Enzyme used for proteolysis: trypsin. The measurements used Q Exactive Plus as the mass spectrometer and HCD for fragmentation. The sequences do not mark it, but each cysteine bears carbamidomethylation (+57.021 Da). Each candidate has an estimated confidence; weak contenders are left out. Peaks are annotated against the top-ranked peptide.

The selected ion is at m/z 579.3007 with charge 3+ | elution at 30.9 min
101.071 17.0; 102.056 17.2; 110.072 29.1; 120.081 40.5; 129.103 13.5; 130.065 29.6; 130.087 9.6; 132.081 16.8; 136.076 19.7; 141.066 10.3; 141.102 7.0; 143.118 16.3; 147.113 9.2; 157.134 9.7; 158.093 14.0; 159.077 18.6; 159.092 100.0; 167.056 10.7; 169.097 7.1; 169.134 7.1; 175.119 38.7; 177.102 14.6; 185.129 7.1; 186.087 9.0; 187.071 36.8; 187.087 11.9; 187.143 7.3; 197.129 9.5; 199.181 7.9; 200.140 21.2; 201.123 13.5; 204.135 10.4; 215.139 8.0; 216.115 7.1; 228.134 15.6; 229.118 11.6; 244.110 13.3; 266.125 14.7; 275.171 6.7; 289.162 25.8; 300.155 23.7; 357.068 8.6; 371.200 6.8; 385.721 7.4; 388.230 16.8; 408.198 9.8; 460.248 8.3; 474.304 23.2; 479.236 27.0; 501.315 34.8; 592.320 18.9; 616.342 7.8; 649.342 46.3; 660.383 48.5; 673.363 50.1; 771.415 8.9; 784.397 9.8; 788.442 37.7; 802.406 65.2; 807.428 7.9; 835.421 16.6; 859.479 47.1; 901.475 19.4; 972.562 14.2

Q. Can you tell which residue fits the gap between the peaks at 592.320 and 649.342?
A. Gap: 57.022 | Match: glycine (G) | Residue mass: 57.021

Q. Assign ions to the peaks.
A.
* 101.071 = Q immonium
* 102.056 = E immonium
* 110.072 = H immonium
* 157.134 = int(AI-CO)
* 158.093 = y1-NH3
* 159.092 = W immonium
* 175.119 = y1
* 185.129 = int(AI)
* 201.123 = int(VE-CO)
* 216.115 = int(GW-CO)
* 229.118 = int(VE)
* 244.110 = int(GW)
* 266.125 = b2
* 289.162 = y3
* 371.200 = y4-NH3
* 388.230 = y4
* 408.198 = b4
* 479.236 = b5
* 501.315 = y5
* 592.320 = b6
* 616.342 = y6
* 649.342 = b7
* 673.363 = y7
* 784.397 = y8-H2O
* 802.406 = y8
* 807.428 = a8
* 835.421 = b8
* 901.475 = y9

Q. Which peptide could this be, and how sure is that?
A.
1. HQAAAIGWVEGDLVGGR - almost certain, 99%
Likely interfering peptide: GELAQWSLVR, charge 2, m/z 579.82; its peaks: b2 187.071, b3 300.155, y4 474.304, y5 660.383, y6 788.442, y7 859.479, y8 972.562